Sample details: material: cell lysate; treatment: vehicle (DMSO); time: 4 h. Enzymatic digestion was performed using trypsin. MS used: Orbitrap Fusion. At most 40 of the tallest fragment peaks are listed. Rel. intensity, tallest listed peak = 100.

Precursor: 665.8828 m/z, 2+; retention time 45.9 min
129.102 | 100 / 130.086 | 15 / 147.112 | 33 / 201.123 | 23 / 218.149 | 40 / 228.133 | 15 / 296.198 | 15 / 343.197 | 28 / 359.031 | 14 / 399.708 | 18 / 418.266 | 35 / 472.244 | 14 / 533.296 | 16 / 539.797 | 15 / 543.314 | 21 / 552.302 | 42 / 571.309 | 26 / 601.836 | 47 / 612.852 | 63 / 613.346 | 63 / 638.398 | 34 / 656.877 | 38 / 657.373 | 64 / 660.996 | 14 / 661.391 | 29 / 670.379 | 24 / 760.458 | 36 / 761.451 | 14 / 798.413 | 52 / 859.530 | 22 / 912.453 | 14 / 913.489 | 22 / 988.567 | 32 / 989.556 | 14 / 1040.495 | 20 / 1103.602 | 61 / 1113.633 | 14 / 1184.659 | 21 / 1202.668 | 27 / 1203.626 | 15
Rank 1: KVDEVVKDSIAK
ID confidence: 99%
Also possible: none
Chemical formula: C58H103N15O20; Calculated mass: 1329.7504 Da; Intensity explained: 69%; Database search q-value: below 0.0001; Measured neutral mass: 1329.751 Da; Residues whose order the peaks leave open: S9-I10
Annotation: {"y1-H2O": 129.102, "y1-NH3": 130.086, "y1": 147.112, "y2-NH3": 201.123, "y2": 218.149, "b3": 343.197, "y4": 418.266, "b4": 472.244, "y5": 533.296, "a5": 543.314, "y10 2+": 552.302, "b5": 571.309, "y11 2+": 601.836, "precursor-H2O 2+": 656.877, "precursor-NH3 2+": 657.373, "y6": 661.391, "b6": 670.379, "y7": 760.458, "y8": 859.530, "b8": 913.489, "y9": 988.567, "y10": 1103.602, "b10": 1113.633, "b11": 1184.659, "y11": 1202.668}